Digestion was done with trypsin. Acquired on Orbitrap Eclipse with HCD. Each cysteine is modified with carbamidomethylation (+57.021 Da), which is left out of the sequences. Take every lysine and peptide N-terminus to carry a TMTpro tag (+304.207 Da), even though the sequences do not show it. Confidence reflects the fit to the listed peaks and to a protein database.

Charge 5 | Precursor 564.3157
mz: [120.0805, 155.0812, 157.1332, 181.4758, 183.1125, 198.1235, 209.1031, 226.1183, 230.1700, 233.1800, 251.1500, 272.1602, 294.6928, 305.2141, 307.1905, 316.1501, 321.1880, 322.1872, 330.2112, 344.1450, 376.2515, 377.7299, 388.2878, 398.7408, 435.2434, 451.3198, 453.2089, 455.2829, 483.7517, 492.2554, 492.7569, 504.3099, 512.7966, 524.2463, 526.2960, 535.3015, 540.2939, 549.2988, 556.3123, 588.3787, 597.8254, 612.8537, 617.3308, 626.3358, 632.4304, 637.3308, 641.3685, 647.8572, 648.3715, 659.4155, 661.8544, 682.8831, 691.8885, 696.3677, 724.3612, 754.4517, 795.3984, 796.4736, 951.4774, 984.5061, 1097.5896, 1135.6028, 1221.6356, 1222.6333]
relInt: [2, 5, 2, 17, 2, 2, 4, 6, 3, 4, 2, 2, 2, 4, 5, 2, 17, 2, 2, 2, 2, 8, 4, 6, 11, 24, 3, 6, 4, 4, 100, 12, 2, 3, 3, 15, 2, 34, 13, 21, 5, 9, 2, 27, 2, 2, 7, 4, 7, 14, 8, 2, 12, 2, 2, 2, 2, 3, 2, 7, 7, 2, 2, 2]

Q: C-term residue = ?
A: Lysine (K)

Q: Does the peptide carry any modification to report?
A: No modification to report.

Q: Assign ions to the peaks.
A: 155.0812 is internal PG; 209.1031 is internal HA; 226.1183 is internal PGA; 251.1500 is internal HL; 272.1602 is internal ALS; 294.6928 is y2^2; 305.2141 is whole tag; 316.1501 is internal LSD; 321.1880 is b4^2; 322.1872 is internal LHA; 330.2112 is y3^2; 344.1450 is internal LDD; 376.2515 is b1; 377.7299 is b5^2; 398.7408 is y4^2; 435.2434 is b6^2; 451.3198 is y1; 453.2089 is internal SDLH; 455.2829 is y5^2; 483.7517 is b7-H2O^2; 492.7569 is b7^2; 504.3099 is b3; 512.7966 is y6^2; 540.2939 is b8-H2O^2; 549.2988 is b8^2; 556.3123 is y7^2; 588.3787 is y2; 597.8254 is b9^2; 612.8537 is y8^2; 617.3308 is b10-H2O^2; 626.3358 is b10^2; 641.3685 is b4; 648.3715 is y9^2; 659.4155 is y3; 661.8544 is b11^2; 682.8831 is y10-H2O^2; 691.8885 is y10^2; 754.4517 is b5; 796.4736 is y4; 984.5061 is b7; 1097.5896 is b8

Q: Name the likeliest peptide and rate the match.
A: AAGHLDDLPGALSALSDLHAHK
Match probability: 99%

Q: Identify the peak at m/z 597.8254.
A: The signal at m/z 597.8254 is annotated b9^2: the first 9 residues (AAGHLDDLP), charge 2+.

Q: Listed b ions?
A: b1, b3, b4, b5, b6, b7, b8, b9, b10 and b11.

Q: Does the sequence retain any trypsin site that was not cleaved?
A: No missed cleavages.

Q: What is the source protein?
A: Hemoglobin subunit alpha (Hba, P01942, Mus musculus), residues 70 to 91; number of other genes with the same peptide: 7.